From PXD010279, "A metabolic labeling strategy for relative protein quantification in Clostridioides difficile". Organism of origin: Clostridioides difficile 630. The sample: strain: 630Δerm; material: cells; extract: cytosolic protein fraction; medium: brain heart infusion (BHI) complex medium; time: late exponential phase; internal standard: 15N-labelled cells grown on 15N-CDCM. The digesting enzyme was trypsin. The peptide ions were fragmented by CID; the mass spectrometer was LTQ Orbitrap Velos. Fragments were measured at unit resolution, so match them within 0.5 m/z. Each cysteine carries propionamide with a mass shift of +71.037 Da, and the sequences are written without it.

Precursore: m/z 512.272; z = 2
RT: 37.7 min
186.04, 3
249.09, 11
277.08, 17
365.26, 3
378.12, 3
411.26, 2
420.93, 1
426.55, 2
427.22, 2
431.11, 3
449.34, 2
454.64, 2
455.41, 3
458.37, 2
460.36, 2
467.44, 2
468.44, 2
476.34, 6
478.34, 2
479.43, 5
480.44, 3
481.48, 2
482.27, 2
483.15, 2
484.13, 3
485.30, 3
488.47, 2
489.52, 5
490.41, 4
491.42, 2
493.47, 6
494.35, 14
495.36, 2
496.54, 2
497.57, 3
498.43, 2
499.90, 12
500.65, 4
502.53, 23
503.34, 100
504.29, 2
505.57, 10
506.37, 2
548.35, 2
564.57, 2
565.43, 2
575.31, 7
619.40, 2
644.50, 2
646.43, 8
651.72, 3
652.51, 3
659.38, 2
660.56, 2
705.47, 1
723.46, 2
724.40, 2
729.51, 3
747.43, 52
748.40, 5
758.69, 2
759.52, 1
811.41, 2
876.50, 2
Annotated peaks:
* 249.09 = a2
* 277.08 = b2
* 378.12 = b3
* 431.11 = b4-H2O
* 476.34 = y4
* 503.34 = p-H2O 2+
* 575.31 = y5
* 646.43 = y6
* 747.43 = y7
* 748.40 = y7 M+1
* 876.50 = y8
Likeliest peptide: FETAVEISK - confident
Mods: none
Theoretical neutral mass: 1022.5284 Da
Matched intensity: 55%
Bonds covered: 5 of 8
Protein: N-acetylmuramoyl-L-alanine amidase,autolysin cwp6 (cwp6, Q183L9)
Location: 178-186
Order not fixed by the main ion series: E6-K9